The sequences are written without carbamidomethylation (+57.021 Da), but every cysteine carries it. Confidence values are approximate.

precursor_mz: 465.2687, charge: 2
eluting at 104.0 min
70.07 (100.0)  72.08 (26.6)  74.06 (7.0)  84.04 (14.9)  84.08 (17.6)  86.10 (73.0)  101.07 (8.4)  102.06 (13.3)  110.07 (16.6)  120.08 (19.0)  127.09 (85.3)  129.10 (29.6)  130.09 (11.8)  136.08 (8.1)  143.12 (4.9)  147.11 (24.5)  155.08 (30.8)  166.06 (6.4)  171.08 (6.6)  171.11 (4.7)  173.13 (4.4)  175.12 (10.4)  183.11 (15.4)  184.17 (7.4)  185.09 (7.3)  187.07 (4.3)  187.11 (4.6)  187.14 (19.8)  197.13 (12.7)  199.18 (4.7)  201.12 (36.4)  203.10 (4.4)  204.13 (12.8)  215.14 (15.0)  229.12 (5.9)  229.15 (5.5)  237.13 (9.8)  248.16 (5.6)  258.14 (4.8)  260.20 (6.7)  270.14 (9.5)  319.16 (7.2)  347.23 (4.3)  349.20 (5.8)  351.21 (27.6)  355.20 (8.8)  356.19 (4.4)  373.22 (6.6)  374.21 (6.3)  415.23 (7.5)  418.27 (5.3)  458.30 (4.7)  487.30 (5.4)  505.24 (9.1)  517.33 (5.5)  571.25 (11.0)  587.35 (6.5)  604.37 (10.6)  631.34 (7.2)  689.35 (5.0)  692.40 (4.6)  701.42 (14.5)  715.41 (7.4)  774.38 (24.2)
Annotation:
  147.11 y1
  248.16 y2
  347.23 y3
  418.27 y4
  517.33 y5
  604.37 y6
  701.42 y7
  351.21 y7 2+
  229.12 b2
  129.10 y1-H2O
  130.09 y1-NH3
  102.06 a1
  201.12 a2
  258.14 int. SVA
  355.20 int. PSVA
  70.07 imm P
  72.08 imm V
  74.06 imm T
  84.04 imm E-H2O
  84.08 imm K-NH3
Leading candidate: EVPSVAVTK
Conf.: 99%
Could also be: none close
Chemical formula: C41H72N10O14; Theoretical neutral mass: 928.5229 Da; Precursor mass error: -0.1 ppm; Bonds covered: 7 of 8; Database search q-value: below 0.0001; Protein: Caveolae-associated protein 4a (cavin4a, A1L260); Position in protein: 131-139; Taxon: Danio rerio; Neutral mass: 928.523 Da; Order not fixed by the main ion series: E1-V2

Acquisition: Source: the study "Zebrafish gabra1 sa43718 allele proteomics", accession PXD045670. Sample organism: Danio rerio. TCA precipitation, PreOmics iST tryptic digestion, C18 nanoLC (180 min gradient), Q Exactive Plus DDA top10 positive mode, label-free spectral counts. Conditions of this sample: material: whole brain homogenate. Cleavage enzyme: trypsin.